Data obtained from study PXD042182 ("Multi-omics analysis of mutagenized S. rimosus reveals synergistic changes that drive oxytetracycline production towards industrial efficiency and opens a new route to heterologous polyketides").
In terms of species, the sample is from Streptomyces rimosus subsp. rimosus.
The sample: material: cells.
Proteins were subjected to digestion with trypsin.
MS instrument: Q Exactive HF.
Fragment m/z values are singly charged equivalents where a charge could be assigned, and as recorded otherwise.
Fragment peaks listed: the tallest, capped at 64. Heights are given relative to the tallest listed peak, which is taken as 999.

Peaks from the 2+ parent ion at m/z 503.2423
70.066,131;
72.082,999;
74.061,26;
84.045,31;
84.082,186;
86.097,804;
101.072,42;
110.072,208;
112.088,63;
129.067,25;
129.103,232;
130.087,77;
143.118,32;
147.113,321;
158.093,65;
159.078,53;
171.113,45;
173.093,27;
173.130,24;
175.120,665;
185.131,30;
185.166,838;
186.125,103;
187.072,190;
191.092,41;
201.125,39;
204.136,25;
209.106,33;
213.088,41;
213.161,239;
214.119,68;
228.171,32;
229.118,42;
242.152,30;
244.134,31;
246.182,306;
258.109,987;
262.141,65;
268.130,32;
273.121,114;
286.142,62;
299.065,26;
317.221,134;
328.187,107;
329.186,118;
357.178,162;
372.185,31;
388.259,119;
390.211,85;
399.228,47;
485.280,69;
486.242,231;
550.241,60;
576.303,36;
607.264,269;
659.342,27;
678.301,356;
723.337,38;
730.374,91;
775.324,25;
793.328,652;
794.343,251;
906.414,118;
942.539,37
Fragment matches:
| m/z | ion |
|---|---|
| 175.120 | y1 +R |
| 390.211 | y4 +GTG |
| 550.241 | y5 +C[Carbamidomethyl] |
| 607.264 | y6 +G |
| 678.301 | y7 +A |
| 793.328 | y8 +D |
| 906.414 | y9 +L |
| 213.161 | b2 +VL |
| 328.187 | b3 +D |
| 399.228 | b4 +A |
| 158.093 | y1-NH3 |
| 775.324 | y8-H2O |
| 185.166 | a2 |
| 101.072 | internal AG-CO |
| 129.067 | internal AG |
| 159.078 | internal GT |
| 187.072 | internal DA |
| 201.125 | internal LD-CO |
| 229.118 | internal LD |
| 357.178 | internal LDAG |
| 72.082 | imm. V |
| 74.061 | imm. T |
| 86.097 | imm. L/I |
| 112.088 | imm. R-NH3 |
Proposed sequence: VLDAGC[Carbamidomethyl]GTGR - 0.99
Molecular formula: C39H68N14O15S
Monoisotopic mass: 1004.4709 Da
Precursor error: -0.9 ppm
Backbone bonds with an ion: 7 of 9
Organism: Streptomyces rimosus
Neutral mass: 1004.470 Da